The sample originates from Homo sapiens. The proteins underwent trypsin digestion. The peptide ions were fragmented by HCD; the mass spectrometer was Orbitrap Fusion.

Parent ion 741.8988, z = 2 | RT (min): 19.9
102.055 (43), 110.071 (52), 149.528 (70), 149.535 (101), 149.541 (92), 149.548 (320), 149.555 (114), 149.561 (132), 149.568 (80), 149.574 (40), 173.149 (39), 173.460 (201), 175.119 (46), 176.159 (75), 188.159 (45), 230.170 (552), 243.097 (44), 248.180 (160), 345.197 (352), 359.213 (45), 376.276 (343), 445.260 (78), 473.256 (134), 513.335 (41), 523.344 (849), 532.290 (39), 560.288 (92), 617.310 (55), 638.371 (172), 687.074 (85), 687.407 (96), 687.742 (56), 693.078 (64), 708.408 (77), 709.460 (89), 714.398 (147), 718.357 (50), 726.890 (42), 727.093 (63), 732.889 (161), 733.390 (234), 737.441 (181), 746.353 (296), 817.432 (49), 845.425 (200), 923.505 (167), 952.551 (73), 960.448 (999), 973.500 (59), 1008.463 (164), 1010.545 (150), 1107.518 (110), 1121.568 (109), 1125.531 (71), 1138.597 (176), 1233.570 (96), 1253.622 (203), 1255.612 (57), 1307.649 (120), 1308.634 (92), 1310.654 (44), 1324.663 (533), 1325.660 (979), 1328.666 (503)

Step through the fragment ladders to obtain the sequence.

Precursor neutral mass is 1481.783 Da (m/z 741.8988, charge state 2+).

y series, C-terminal residue first, counted from water plus a proton (19.018):
y1 376.276: +357.258 = K(+229.16)
y2 523.344: +147.068 = F
y3 638.371: +115.027 = D
y4 737.441: +99.070 = V
y(n) 923.505: +186.064 = possibly W, or A + D, or E + G (order not shown)
y(n) 1010.545: +87.040 = S
y(n) 1138.597: +128.052 = Q
Final y -> MH+: 344.19 = D with the terminal +229.16

b ladder from the N-terminus, baseline proton = 1.007:
b1 345.197: +344.190 = D with the terminal +229.16
b2 473.256: +128.059 = Q
b3 560.288: +87.032 = S
b4 617.310: +57.022 = G
b5 746.353: +129.043 = E
b6 845.425: +99.072 = V
b7 960.448: +115.023 = D
b8 1107.518: +147.070 = F
End of the b ladder to MH+ - H2O: 357.26 = K(+229.16)

The matching sequence is [TMT6plex]-DQSGEVDFK[TMT6plex], which has a calculated mass of 1481.777 Da.

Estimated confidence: very strong, 99%
Ion assignments: 102.055 [imm(E)] | 230.170 [whole tag] | 345.197 [b1] | 376.276 [y1] | 445.260 [a2] | 473.256 [b2] | 523.344 [y2] | 532.290 [a3] | 560.288 [b3] | 617.310 [b4] | 638.371 [y3] | 718.357 [a5] | 732.889 [parent-H2O++] | 733.390 [parent-NH3++] | 737.441 [y4] | 746.353 [b5] | 845.425 [b6] | 923.505 [y6] | 960.448 [b7] | 1010.545 [y7] | 1107.518 [b8] | 1121.568 [y8-NH3] | 1138.597 [y8]